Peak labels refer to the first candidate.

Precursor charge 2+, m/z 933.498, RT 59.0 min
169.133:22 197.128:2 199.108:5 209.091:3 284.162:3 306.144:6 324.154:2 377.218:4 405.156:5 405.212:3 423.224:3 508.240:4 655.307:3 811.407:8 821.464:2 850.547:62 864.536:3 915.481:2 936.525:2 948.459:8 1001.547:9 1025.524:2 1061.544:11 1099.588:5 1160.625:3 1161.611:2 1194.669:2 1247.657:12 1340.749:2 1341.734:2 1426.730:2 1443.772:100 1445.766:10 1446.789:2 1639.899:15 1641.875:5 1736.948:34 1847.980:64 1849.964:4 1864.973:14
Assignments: y13 at 1443.772, y16 at 1736.948, PV-CO internal at 169.133, y15 at 1639.899, y11 at 1247.657, y9 at 1061.544, y8 at 948.459, y7 at 811.407, b3-H2O at 306.144, a2 at 199.108, y5 at 508.240, b2-H2O at 209.091, b4-H2O at 405.212, y6 at 655.307, y10 at 1160.625, b4 at 423.224, PVS internal at 284.162, PV internal at 197.128, b3 at 324.154, b12-NH3 at 1341.734, b11-NH3 at 1194.669, b12-H2O at 1340.749, y13-NH3 at 1426.730
Call: EPPVPVSVLHRFPFSSA
Est. probability: 99%
PTMs: none
Formula: C88H132N22O23
Intensity explained: 56%
Backbone bonds with an ion: 11 of 16
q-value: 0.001
Protein's organism: Homo sapiens
Observed mass: 1864.981 Da
Order taken from the database: P5-V6, P13-A17

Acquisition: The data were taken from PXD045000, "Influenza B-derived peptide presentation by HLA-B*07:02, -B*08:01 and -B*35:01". The biological material was derived from Homo sapiens. Sample conditions: strain: C1R.B*07:02; material: B-lymphoblastoid cells; genotype: transfected with HLA-B*07:02; treatment: uninfected; extract: HLA class I peptides immunopurified with W6/32 antibody; fraction: pool 3. The peptides were measured without protease digestion. Spectra from Q Exactive.